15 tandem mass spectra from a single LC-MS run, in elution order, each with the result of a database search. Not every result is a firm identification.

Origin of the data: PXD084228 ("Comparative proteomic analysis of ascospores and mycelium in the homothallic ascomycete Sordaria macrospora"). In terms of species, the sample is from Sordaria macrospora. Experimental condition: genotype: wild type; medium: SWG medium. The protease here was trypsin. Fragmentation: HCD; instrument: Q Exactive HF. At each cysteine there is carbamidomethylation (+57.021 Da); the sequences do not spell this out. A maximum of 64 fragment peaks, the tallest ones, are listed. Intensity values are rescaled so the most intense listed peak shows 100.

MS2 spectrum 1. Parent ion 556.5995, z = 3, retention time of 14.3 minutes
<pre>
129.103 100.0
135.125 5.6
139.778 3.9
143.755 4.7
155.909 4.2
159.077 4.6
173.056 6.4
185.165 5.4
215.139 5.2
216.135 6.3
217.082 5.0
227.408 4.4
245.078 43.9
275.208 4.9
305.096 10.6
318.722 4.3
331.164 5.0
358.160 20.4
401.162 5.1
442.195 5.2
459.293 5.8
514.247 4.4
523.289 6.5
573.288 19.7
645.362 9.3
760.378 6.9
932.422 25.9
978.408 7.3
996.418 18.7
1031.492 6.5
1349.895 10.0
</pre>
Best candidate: SKDEIVGDDGETM[+15.9949]KK (prob. 90%)
Error: +2.8 ppm; Stretches of unproven order: S1-K2, E4-I5, G7-E11, T12-M13
Matched peaks: 129.103 y(1)-H2O, 573.288 b(5), 996.418 y(9), 645.362 y(6)-CH4SO, 978.408 y(9)-H2O, 523.289 y(4), 216.135 b(2), 459.293 y(4)-CH4SO, 442.195 b(4)-H2O, 331.164 b(3), 275.208 y(2)

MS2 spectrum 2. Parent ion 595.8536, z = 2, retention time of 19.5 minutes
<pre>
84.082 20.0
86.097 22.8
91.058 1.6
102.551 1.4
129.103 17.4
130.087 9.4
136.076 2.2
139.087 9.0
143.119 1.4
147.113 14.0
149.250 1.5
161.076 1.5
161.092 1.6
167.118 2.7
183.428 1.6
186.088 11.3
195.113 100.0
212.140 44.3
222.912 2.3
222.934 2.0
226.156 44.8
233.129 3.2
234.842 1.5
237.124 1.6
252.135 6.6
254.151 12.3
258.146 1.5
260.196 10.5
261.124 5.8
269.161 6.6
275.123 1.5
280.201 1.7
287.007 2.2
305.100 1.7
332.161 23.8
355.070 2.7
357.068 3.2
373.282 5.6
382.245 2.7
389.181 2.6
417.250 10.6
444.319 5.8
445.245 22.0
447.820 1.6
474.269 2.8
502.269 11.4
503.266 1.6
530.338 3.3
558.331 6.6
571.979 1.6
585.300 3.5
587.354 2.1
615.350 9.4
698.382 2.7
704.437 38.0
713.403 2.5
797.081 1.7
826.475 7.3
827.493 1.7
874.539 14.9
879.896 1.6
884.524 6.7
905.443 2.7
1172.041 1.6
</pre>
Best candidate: no reliable match

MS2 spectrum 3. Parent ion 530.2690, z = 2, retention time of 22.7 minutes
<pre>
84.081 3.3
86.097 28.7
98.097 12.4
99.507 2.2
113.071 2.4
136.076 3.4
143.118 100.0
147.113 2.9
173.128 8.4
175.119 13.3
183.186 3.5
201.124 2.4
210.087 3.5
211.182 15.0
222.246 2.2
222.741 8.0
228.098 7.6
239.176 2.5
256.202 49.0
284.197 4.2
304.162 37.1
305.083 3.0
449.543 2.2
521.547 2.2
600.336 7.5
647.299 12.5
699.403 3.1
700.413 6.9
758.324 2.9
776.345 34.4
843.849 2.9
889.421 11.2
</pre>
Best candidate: not identified

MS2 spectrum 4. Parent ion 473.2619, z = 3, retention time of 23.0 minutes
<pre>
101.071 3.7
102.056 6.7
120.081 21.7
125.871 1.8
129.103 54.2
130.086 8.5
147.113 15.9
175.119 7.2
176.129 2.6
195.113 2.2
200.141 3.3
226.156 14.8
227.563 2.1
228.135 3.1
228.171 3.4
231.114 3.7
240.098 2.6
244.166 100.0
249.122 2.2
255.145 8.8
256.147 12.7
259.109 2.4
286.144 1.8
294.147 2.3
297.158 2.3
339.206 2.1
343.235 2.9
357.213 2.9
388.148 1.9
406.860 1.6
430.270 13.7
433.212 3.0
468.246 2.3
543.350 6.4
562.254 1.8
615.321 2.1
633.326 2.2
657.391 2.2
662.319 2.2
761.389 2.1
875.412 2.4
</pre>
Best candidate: VKEFEQNLSVPK (prob. 99%)
Error: +1.8 ppm; Stretches of unproven order: V1-K2, F4-E5
Matched peaks: 244.166 y(2), 129.103 y(1)-H2O, 120.081 Imm-F, 147.113 y(1), 226.156 y(2)-H2O, 430.270 y(4), 130.086 y(1)-NH3, 102.056 Imm-E, 543.350 y(5), 101.071 Imm-Q, 228.171 b(2), 200.141 int(NL-CO), 228.135 int(NL), 357.213 b(3), 343.235 y(3), 633.326 b(5), 657.391 y(6), 615.321 b(5)-H2O, 761.389 b(6), 339.206 b(3)-H2O

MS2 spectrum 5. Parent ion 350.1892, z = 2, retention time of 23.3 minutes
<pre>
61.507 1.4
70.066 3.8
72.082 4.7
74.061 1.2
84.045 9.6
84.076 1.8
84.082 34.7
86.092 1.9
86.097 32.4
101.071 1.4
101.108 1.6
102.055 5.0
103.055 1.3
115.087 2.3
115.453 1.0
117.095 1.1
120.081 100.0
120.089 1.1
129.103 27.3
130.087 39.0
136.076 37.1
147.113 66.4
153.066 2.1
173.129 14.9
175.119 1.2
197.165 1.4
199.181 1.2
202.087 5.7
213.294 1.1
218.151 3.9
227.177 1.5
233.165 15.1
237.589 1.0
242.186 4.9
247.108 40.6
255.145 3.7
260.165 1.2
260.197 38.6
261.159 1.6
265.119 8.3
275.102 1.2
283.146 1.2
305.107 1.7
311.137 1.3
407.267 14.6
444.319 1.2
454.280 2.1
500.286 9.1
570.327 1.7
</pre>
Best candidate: no confident match

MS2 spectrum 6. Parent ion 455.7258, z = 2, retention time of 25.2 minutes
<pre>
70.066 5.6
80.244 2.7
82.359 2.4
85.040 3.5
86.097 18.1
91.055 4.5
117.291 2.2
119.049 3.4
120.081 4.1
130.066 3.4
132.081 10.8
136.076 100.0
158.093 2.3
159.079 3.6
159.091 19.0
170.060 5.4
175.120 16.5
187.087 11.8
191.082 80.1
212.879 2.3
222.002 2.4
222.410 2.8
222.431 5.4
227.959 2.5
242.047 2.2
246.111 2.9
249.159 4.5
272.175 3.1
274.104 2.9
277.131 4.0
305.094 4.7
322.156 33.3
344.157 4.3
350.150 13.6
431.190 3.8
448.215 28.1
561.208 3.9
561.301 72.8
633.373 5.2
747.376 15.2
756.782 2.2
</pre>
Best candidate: none found

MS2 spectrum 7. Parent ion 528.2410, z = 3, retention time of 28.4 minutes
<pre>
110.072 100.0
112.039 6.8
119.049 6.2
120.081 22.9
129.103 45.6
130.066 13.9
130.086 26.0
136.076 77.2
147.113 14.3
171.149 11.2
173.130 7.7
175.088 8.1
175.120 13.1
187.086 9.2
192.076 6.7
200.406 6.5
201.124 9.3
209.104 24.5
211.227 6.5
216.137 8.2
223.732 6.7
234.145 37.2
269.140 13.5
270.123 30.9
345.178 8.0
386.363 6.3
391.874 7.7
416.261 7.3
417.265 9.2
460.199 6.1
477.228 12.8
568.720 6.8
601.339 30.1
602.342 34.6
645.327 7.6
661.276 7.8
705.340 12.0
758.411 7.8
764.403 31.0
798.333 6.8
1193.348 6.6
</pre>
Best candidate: none found

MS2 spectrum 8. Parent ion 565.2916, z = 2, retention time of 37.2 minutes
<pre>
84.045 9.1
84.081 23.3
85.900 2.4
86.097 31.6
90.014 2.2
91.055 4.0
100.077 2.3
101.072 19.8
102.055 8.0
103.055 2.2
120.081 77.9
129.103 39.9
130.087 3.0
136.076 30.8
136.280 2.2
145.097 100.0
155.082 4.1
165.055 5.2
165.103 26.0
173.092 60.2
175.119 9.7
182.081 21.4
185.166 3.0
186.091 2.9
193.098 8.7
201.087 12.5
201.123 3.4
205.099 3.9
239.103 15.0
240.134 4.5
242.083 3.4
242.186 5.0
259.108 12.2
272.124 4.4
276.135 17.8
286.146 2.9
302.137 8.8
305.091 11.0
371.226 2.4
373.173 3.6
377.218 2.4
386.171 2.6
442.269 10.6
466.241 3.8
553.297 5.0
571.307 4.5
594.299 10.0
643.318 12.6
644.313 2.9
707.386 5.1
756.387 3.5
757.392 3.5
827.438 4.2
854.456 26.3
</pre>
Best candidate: FQFIQYQR (prob. 75%)
Matched peaks: 120.081 Imm-F, 86.097 Imm-L/I, 136.076 Imm-Y, 854.456 y(6), 101.072 Imm-Q, 276.135 b(2), 259.108 b(2)-NH3, 594.299 y(4), 175.119 y(1), 84.045 Imm-Q-NH3, 707.386 y(5), 466.241 y(3)

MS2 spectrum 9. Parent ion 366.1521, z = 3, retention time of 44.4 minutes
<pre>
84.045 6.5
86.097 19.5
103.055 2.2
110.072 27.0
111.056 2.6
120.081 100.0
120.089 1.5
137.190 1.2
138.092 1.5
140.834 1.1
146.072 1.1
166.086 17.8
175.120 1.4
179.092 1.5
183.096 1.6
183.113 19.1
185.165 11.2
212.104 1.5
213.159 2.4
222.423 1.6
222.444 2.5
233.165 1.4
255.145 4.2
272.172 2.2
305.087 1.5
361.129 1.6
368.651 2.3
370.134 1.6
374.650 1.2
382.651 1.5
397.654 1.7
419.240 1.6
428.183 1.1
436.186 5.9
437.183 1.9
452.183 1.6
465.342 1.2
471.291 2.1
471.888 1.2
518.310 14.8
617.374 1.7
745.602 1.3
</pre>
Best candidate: none found

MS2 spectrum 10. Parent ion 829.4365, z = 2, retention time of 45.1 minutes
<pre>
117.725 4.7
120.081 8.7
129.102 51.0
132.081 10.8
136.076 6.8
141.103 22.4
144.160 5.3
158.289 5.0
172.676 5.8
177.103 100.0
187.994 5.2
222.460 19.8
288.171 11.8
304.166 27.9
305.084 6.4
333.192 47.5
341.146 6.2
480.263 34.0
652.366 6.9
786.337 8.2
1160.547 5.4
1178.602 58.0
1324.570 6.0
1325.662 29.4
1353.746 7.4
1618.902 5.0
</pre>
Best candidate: unknown

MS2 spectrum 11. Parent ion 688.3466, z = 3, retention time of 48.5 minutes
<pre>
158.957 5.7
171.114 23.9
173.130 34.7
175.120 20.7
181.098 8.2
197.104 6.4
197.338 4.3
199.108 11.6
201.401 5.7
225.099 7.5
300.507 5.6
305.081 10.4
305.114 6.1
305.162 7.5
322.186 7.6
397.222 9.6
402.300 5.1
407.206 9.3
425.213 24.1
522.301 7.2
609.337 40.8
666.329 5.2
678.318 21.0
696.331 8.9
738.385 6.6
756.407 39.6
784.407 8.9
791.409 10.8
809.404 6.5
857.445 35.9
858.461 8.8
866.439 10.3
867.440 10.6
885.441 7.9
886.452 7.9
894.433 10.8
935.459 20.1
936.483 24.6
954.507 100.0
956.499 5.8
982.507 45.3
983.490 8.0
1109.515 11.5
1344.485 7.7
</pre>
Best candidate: unidentified

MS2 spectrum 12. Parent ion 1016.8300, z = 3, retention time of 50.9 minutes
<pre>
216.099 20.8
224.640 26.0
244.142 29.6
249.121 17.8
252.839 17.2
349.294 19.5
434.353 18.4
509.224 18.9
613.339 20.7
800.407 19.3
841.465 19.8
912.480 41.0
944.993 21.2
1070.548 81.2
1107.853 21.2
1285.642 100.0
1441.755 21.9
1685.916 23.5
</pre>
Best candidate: none found

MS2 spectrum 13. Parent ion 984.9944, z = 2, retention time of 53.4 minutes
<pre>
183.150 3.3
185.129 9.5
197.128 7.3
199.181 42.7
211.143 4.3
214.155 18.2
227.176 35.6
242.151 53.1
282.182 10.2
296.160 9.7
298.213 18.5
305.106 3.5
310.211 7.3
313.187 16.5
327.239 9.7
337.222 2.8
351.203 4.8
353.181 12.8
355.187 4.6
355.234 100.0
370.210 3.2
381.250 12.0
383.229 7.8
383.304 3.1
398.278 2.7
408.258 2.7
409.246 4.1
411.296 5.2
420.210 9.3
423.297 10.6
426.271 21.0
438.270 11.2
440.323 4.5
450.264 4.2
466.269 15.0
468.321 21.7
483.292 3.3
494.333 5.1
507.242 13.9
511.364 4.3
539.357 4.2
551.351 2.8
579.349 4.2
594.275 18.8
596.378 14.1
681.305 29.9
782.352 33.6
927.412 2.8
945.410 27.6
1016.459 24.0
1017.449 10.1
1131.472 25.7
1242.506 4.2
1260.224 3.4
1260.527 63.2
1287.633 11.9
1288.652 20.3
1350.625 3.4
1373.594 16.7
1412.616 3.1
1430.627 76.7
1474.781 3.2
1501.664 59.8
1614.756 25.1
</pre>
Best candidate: no reliable match

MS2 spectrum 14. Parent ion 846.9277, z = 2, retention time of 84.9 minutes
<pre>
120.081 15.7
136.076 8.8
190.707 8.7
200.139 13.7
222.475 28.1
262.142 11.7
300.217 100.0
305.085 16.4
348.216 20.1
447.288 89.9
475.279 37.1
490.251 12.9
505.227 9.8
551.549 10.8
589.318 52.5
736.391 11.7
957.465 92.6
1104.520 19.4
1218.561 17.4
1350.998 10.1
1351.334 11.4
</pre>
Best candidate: no confident match

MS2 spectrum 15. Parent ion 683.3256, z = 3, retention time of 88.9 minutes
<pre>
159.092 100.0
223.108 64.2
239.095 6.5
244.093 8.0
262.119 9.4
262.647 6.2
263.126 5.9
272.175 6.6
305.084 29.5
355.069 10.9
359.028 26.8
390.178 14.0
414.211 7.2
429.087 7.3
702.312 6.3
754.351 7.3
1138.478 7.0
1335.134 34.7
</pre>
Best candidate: FNQPTNYFSAENLWIFG (prob. 90%)
Error: +3.6 ppm; Stretches of unproven order: F1-N2, P4-N6, Y7-I15, F16-G17
Matched peaks: 159.092 Imm-W, 223.108 y(2), 390.178 b(3), 262.119 b(2), 244.093 int(EN), 414.211 int(NLW), 702.312 b(6)